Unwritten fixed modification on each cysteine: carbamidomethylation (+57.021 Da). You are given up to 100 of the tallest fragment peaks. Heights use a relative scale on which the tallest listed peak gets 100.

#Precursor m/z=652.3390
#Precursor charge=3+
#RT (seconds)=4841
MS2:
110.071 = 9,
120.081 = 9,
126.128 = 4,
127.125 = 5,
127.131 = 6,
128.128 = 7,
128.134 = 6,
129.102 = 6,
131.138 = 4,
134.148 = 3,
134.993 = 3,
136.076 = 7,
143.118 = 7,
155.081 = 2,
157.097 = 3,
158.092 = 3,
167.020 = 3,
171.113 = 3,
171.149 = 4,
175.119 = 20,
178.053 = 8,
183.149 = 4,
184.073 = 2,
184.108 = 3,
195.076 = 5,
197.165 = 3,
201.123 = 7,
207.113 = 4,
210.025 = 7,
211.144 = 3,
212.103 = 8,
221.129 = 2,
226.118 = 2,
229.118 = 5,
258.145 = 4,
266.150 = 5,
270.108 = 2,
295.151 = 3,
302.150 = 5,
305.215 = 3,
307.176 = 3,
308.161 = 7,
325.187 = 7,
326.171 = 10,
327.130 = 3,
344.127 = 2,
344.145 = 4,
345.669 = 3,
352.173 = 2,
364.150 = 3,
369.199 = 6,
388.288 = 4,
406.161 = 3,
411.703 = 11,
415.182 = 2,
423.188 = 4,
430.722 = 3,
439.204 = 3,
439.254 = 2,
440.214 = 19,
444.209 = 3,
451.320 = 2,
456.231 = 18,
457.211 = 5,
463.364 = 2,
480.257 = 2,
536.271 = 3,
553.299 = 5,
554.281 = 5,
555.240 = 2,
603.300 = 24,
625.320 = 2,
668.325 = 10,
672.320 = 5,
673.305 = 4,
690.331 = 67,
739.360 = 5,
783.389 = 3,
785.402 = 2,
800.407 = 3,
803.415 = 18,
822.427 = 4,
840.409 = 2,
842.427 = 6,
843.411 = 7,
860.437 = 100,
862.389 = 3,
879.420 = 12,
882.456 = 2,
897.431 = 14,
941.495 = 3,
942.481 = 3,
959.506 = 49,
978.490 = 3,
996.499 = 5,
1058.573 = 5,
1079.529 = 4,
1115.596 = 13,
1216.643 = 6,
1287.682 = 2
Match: NPLDIDATGVVGLSFSGHR [high]
Elemental formula: C85H135N25O28; Theoretical neutral mass: 1953.9908 Da; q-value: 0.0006; From protein: F-box only protein 22 (Fbxo22, Q78JE5); Residues: 265-283; Observed mass: 1953.995 Da; Order not fixed by the main ion series: N1-P2, G17-H18
Peak identities:
860.437  y8
690.331  y6
959.506  y9
603.300  y5
175.119  y1
440.214  b4
803.415  y7
456.231  y4
897.431  b9
1115.596  y11
879.420  b9-H2O
326.171  internal PLD
668.325  b6
120.081  imm(F)
110.071  imm(H)
212.103  b2
308.161  b3-NH3
843.411  y8-NH3
143.118  internal GL-CO
325.187  b3
201.123  internal LS
129.102  internal GV-CO
369.199  y3
1216.643  y12
842.427  y8-H2O
554.281  internal PLDID
996.499  b10
739.360  b7
195.076  b2-NH3
302.150  y5(2+)
1058.573  y10
672.320  y6-H2O
553.299  b5
229.118  internal LD
183.149  internal PL-CO
423.188  b4-NH3
344.145  internal DID
673.305  y6-NH3
258.145  internal TGV
184.108  a2
430.722  y8(2+)
536.271  b5-NH3
307.176  b3-H2O
439.204  y4-NH3
157.097  internal GV
345.669  y6(2+)
942.481  y9-NH3
171.113  internal GL
158.092  y1-NH3
295.151  y2-NH3
978.490  b10-H2O
941.495  y9-H2O
211.144  internal PL
625.320  internal PLDIDA
840.409  b8
480.257  y9(2+)
1287.682  y13
785.402  y7-H2O
415.182  internal DIDA
439.254  internal PLDI
352.173  y3-NH3

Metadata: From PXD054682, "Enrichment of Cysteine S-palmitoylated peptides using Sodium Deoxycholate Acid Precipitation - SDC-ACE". Species listed for the study: Acyrthosiphon pisum and Mus musculus. Experimental condition: material: tissue membrane protein fraction (pooled TMT mix of six tissues); tmt channels: kidney, heart, brain, liver, brown adipose tissue, white adipose tissue (2 replicates each), tissue mixture; extract: SDC-ACE enriched de-palmitoylated peptides; method: TMTpro labelling, high pH RP fractionation, Orbitrap Exploris 480, HCD; fraction: high pH fraction 01. The proteins underwent trypsin digestion. Fragmentation by HCD.